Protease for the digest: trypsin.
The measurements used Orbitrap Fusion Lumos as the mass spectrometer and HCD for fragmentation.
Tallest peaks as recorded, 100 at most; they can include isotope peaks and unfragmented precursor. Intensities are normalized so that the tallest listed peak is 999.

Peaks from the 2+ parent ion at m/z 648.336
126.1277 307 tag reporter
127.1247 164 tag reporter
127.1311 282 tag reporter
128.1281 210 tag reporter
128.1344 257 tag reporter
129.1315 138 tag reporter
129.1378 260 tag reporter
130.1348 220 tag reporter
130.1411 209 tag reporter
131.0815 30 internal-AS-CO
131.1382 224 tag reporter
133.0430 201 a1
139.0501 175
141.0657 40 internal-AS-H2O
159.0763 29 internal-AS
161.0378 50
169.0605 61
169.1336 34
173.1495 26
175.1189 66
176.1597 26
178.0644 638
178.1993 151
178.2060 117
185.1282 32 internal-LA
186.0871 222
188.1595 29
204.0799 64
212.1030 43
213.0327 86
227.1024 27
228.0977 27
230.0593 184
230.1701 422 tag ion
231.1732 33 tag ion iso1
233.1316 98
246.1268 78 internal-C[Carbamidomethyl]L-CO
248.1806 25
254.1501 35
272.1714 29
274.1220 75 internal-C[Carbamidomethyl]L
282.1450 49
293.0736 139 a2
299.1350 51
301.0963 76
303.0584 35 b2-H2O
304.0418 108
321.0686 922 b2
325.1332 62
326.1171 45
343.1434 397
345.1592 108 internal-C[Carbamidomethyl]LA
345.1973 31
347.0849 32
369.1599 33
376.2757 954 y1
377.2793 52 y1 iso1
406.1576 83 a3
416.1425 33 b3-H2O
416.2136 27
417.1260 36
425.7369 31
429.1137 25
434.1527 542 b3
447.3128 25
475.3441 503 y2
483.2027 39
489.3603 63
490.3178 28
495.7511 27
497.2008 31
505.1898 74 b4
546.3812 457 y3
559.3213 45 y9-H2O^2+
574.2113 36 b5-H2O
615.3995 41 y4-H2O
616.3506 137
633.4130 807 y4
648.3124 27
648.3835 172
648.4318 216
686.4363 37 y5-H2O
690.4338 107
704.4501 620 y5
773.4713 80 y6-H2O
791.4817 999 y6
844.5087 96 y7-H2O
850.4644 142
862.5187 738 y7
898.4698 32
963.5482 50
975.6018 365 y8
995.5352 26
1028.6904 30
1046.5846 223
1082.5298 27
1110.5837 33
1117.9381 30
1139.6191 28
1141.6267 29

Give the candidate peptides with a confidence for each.
C[Carbamidomethyl]C[Carbamidomethyl]LASASAVK[TMT6plex]
Match confidence: 99%

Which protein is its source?
Threonine synthase-like 2 (Thnsl2, Q80W22), residues 413 to 422.

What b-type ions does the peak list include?
b2, b3 and b4.

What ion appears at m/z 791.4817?
At m/z 791.4817 the ion is y6, which denotes the last 6 residues (SASAVK), charge 1+.

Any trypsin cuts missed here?
There are none.